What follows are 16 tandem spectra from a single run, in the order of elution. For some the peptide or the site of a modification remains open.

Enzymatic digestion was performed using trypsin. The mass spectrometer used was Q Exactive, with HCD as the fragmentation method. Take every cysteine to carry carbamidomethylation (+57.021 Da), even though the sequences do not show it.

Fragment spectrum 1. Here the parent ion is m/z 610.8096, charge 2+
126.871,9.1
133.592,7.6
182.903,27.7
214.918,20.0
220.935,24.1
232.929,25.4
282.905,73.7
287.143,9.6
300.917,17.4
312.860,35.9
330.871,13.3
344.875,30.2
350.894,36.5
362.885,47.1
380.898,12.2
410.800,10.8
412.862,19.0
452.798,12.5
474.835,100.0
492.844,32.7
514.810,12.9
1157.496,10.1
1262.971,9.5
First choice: none found

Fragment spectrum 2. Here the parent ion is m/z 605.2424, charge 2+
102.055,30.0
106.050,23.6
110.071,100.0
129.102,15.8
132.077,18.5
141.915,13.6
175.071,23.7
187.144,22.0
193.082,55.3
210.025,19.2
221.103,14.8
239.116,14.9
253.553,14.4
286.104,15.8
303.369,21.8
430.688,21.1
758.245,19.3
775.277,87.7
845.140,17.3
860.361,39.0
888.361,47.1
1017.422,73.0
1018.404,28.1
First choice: no confident match

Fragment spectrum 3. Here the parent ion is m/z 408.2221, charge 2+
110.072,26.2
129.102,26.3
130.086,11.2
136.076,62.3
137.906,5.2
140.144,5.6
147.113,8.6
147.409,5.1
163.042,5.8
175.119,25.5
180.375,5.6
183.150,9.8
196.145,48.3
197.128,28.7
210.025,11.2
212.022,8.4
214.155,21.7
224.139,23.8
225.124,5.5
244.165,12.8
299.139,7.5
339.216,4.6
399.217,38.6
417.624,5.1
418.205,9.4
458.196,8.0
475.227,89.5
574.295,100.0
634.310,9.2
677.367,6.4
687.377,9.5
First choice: QLVGNER [fairly confident]
Calculated mass: 814.4297 Da
Intensity explained: 51%
Cleavages seen: 5 of 6
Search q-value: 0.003
Marked peaks:
574.295  y5+
475.227  y4+
399.217  precursor-H2O++
175.119  y1+
224.139  b2-H2O+
214.155  a2+
687.377  y6+
418.205  y3+
458.196  y4-NH3+
225.124  b2-NH3+

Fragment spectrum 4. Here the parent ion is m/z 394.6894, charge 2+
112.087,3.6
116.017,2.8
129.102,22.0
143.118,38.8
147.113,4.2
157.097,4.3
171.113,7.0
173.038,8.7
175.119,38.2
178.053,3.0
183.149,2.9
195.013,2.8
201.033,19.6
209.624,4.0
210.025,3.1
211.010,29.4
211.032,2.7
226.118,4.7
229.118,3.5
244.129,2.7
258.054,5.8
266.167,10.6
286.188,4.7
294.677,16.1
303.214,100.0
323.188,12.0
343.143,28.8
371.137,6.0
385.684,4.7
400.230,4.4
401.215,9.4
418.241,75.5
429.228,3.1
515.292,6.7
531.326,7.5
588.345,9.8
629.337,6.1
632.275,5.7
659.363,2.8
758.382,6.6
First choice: unidentified

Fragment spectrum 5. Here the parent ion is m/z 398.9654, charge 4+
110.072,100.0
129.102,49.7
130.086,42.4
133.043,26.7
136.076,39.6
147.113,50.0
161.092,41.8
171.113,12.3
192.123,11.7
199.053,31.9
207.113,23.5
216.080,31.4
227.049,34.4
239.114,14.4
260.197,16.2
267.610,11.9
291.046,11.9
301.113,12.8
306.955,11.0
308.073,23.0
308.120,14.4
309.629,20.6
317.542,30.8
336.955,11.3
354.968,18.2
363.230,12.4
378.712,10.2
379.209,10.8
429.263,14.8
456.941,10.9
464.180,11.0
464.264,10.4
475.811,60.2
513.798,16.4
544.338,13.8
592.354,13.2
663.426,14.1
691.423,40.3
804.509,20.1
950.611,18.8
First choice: unassigned

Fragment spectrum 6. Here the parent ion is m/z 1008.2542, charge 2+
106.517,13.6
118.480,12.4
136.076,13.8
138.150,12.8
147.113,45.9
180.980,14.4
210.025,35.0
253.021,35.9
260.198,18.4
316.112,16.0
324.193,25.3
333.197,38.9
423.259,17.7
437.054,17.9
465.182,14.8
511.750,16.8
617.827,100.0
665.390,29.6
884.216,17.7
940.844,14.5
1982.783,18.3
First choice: none found

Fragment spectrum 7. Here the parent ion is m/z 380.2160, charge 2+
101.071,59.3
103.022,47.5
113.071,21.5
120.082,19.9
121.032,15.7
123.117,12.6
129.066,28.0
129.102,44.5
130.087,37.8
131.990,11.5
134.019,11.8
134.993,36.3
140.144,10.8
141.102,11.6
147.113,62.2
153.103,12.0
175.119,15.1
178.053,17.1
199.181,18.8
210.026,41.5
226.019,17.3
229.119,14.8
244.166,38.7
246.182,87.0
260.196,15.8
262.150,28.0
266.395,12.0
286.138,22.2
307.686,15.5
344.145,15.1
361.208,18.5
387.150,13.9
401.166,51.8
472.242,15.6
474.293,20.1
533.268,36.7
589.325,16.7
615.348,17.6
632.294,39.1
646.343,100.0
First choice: IGDIDVK [fairly confident]
Calculated mass: 758.4174 Da
Intensity explained: 43%
Cleavages seen: 6 of 6
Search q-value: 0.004
Marked peaks:
646.343  y6+
246.182  y2+
147.113  y1+
401.166  GDID internal
129.102  y1-H2O+
130.087  y1-NH3+
286.138  b3+
474.293  y4+
361.208  y3+
589.325  y5+
344.145  DID internal
153.103  b2-H2O+

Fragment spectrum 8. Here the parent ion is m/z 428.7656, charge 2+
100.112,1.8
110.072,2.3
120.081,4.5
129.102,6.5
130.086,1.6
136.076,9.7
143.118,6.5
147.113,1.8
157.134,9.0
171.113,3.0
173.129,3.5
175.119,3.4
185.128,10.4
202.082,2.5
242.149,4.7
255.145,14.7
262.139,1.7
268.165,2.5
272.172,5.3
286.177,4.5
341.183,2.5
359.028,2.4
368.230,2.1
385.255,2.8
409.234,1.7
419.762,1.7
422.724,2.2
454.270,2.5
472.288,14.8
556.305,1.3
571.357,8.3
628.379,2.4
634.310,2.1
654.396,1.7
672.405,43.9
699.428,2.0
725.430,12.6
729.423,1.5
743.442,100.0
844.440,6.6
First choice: LARMIPR [doubtful]; alternatively VTIASLPR [doubtful]
Marked peaks under the best match:
743.442  y6+
672.405  y5+
255.145  y2-NH3+
185.128  b2+
157.134  a2+
272.172  y2+
175.119  y1+
385.255  y3+
368.230  y3-NH3+
419.762  precursor-H2O++

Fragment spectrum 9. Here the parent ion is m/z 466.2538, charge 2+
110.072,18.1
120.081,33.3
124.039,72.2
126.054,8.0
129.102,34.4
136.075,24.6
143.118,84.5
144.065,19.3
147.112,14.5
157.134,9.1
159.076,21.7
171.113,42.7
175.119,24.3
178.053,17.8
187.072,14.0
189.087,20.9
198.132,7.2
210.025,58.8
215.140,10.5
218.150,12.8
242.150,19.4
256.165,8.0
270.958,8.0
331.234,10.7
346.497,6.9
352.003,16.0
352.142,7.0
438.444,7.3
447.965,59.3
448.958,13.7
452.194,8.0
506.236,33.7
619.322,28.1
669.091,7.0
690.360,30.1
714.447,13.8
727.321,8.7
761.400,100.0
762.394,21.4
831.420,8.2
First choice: AVAALAMER [leaning]
Marked peaks:
761.400  y7+
143.118  a2+
171.113  b2+
506.236  y4+
690.360  y6+
619.322  y5+
175.119  y1+
242.150  b3+
256.165  AAL internal

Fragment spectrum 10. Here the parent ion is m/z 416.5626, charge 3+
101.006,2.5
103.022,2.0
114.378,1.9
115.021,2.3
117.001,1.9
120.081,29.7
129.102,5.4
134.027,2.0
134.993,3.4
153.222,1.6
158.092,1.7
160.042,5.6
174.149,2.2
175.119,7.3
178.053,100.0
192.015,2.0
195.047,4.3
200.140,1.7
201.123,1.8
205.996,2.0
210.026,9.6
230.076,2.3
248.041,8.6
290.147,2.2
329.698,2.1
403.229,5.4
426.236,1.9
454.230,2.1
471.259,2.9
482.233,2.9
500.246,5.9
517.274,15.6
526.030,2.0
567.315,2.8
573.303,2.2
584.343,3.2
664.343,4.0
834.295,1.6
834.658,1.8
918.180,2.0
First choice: LKDNLFNLDR [confident]
Calculated mass: 1246.6670 Da
Intensity explained: 31%
Cleavages seen: 6 of 9
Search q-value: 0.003
Marked peaks:
120.081  Imm-F
517.274  y4+
175.119  y1+
500.246  y4-NH3+
403.229  y3+
664.343  y5+
584.343  b5+
471.259  b4+
567.315  b5-NH3+
290.147  y2+
454.230  b4-NH3+
158.092  y1-NH3+

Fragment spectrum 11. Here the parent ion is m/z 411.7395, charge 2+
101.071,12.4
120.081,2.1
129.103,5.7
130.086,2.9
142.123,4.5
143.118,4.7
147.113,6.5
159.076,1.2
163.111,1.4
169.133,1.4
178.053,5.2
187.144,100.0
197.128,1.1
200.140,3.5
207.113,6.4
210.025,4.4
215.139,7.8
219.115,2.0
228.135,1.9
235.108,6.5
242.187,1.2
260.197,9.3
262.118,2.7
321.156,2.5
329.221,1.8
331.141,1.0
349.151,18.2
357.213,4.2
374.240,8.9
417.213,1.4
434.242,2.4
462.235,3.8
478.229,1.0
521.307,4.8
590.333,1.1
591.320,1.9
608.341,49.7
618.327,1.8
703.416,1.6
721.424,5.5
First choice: TLSFNLK [confident]
Calculated mass: 821.4647 Da
Intensity explained: 84%
Cleavages seen: 6 of 6
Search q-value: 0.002
Marked peaks:
187.144  a2+
608.341  y5+
349.151  SFN internal
260.197  y2+
374.240  y3+
215.139  b2+
235.108  SF internal
147.113  y1+
207.113  SF-CO internal
129.103  y1-H2O+
721.424  y6+
521.307  y4+
357.213  y3-NH3+
462.235  LSFN internal
200.140  NL-CO internal
130.086  y1-NH3+
262.118  FN internal
120.081  Imm-F
228.135  NL internal
591.320  y5-NH3+
703.416  y6-H2O+
242.187  y2-H2O+
197.128  b2-H2O+
590.333  y5-H2O+
331.141  SFN-H2O internal

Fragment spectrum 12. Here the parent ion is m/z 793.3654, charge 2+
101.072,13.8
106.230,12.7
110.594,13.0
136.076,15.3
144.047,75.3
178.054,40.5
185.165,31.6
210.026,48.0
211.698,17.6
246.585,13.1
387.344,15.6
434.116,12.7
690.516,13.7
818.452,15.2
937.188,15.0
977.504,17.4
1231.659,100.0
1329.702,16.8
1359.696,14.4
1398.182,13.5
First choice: no reliable match

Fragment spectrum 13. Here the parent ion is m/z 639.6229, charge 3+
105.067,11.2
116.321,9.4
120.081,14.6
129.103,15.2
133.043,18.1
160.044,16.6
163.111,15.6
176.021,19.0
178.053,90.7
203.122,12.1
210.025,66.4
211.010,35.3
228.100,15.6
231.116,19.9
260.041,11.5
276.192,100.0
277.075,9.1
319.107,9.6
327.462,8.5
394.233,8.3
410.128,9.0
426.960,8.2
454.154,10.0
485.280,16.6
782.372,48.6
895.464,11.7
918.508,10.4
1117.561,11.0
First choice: none found

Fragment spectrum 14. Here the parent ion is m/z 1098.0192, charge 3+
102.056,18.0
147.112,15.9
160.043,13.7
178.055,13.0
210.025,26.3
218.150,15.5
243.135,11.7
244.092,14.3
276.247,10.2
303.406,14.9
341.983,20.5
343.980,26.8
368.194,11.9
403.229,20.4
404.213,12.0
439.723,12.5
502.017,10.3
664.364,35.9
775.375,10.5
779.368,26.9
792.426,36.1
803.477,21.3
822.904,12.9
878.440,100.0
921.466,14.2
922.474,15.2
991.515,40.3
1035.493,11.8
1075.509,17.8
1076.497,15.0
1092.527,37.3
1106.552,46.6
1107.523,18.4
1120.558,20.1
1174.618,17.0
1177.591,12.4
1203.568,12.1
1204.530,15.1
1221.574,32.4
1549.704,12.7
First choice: unknown

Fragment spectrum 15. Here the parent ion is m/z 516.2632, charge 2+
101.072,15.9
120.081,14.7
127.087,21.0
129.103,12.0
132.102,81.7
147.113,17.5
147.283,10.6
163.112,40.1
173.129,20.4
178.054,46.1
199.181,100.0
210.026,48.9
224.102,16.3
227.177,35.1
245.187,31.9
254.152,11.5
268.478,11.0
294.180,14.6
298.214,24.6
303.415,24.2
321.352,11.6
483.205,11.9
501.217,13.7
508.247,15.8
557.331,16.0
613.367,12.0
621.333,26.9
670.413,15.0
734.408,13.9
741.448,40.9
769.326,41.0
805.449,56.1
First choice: no confident match

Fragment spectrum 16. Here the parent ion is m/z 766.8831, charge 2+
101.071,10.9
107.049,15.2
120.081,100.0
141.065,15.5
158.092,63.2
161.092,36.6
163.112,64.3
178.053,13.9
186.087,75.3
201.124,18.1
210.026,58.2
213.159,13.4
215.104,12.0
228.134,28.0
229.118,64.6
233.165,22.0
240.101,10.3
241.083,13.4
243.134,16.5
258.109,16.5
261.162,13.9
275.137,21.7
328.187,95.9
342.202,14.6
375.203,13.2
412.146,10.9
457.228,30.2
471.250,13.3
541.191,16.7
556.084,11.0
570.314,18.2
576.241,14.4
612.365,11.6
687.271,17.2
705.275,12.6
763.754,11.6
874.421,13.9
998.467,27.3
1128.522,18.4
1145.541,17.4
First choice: no confident match